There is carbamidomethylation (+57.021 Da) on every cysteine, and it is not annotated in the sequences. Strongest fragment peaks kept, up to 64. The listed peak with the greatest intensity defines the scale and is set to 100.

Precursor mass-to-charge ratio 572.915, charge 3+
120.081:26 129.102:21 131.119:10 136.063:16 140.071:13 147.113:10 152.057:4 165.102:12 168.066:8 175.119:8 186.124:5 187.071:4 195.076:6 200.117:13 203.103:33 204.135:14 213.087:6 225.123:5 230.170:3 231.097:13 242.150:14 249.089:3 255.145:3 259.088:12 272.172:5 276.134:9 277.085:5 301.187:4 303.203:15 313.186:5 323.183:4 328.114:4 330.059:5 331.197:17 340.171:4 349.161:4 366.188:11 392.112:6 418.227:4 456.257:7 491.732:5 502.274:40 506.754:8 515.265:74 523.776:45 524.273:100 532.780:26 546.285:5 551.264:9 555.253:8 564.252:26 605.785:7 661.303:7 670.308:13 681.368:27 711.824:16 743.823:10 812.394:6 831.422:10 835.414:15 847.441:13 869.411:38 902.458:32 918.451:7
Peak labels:
  147.113 y1 +K
  204.135 y2 +G
  303.203 y3 +V
  418.227 y4 +D
  835.414 y8
  491.732 y9++ +M[Oxidation]
  605.785 y11++ +DL
  670.308 y12++ +E
  743.823 y13++ +M[Oxidation]
  231.097 b2 +TE
  129.102 y1-H2O
  186.124 y2-H2O
  918.451 y9-CH4SO
  661.303 y12-H2O++
  711.824 y13-CH4SO++
  213.087 b2-H2O
  203.103 a2
Interpretation: TEM[Oxidation]EDLM[Oxidation]SSKDDVGK
Match confidence: 0.99
Formula: C67H113N17O31S2
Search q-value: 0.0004
From protein: Myosin-9 (MYH9, P35579)
Residues: 1504-1518
Measured neutral mass: 1715.723 Da

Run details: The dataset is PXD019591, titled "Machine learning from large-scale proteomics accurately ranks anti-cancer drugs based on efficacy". The sample material stems from Homo sapiens. Experimental condition: material: cancer cell line. Digest: trypsin. MS used: Q Exactive Plus.